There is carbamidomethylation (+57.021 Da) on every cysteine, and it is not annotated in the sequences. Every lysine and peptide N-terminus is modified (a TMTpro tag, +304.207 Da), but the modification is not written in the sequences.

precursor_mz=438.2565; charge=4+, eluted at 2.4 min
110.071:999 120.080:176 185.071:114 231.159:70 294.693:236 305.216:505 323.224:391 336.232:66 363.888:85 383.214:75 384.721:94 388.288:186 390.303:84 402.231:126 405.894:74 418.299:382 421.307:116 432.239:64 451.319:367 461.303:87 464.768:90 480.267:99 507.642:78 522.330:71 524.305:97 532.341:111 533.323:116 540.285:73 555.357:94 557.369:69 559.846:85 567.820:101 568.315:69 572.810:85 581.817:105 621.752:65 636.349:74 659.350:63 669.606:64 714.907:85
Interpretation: RLPPCFSHK, confident, 98%
PTMs: only the fixed ones | Monoisotopic mass: 1749.0005 Da | Bond coverage: 5 of 8 | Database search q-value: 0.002 | Protein match: Membrane protein MLC1 (MLC1, Q15049) | Residues: 42-50 | Protein's organism: Homo sapiens | Precursor neutral mass: 1748.997 Da | Stretches of unproven order: L2-P3, P4-C5, F6-S7
Labelled peaks: 451.319 is y(1), 294.693 is y(2)²⁺, 540.285 is y(6)²⁺, 231.159 is b(1)²⁺, 336.232 is b(3)²⁺, 464.768 is b(5)²⁺, 581.817 is b(7)²⁺, 636.349 is y(8)-H2O²⁺, 557.369 is b(2)-NH3, 572.810 is b(7)-H2O²⁺, 110.071 is imm(H), 120.080 is imm(F), 305.216 is cleaved tag

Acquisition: Taxonomy: Homo sapiens. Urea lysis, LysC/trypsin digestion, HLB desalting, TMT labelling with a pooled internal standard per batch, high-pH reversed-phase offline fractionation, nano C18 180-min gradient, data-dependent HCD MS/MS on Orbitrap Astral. Experimental condition: run type: fraction series; material: spinal cord tissue; extract: high-pH reversed-phase peptide fraction; fraction: 28. Protease used: trypsin. These are HCD spectra acquired on Orbitrap Astral.